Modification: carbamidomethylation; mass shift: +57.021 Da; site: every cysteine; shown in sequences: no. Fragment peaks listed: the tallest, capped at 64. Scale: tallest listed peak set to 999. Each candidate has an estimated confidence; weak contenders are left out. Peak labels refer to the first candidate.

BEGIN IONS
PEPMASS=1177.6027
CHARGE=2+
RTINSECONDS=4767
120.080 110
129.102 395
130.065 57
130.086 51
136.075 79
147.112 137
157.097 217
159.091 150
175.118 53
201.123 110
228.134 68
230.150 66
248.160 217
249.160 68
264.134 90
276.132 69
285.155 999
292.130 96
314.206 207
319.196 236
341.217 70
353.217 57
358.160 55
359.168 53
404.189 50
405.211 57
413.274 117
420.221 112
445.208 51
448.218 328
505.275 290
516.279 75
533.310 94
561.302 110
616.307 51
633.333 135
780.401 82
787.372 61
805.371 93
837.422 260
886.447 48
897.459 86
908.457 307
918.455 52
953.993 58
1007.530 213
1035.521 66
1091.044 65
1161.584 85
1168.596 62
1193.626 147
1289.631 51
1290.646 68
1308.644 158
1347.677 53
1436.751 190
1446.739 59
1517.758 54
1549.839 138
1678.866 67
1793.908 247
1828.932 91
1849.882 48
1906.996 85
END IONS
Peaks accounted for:
- y1, 147.11
- y2, 248.16
- y3, 319.20
- y4, 505.28
- y5, 633.33
- y6, 780.40
- y7, 837.42
- y8, 908.46
- y9, 1007.53
- y11, 1193.63
- y12, 1308.64
- y13, 1436.75
- y14, 1549.84
- y15, 1678.87
- y16, 1793.91
- y16(2+), 897.46
- y17, 1907.00
- y17(2+), 953.99
- y18(2+), 1035.52
- b2, 157.10
- b3, 285.16
- b4, 448.22
- b5, 561.30
- b7, 805.37
- b8, 918.46
- b10, 1161.58
- b12, 1347.68
- b13, 1446.74
- y1-NH3, 130.09
- y2-H2O, 230.15
- y5-NH3, 616.31
- y12-H2O, 1290.65
- y19-NH3(2+), 1091.04
- a2, 129.10
- a4, 420.22
- a5, 533.31
- prec-H2O(2+), 1168.60
- int(VQ), 228.13
- int(QY-CO), 264.13
- int(FQ), 276.13
- int(QY), 292.13
- int(LN[+0.9840]E), 358.16
- int(WAT), 359.17
- int(AGFQ), 404.19
- int(QYL), 405.21
- imm(F), 120.08
- imm(Y), 136.08
- imm(W), 159.09
Proposed sequence: GVQYLN[+0.9840]EIKDSVVAGFQWATK (prob. 98%)
Formula: C108H164N26O33
Monoisotopic mass: 2353.1954 Da
Error: -1.9 ppm
Explained intensity: 85%
Bond coverage: 18 of 20
Protein: Elongation factor 2 (Eef2, P58252)
Organism: Mus musculus
Residues the ladder does not order: G1-V2, S11-V12

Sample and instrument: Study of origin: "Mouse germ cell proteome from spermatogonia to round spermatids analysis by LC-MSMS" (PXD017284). The sample material stems from Mus musculus. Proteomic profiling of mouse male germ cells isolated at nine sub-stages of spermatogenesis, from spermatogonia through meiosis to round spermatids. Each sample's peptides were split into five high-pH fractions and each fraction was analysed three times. Experimental condition: material: male germ cells; fraction: fraction 4. Proteins were proteolysed with trypsin. Setup: Q Exactive HF, HCD.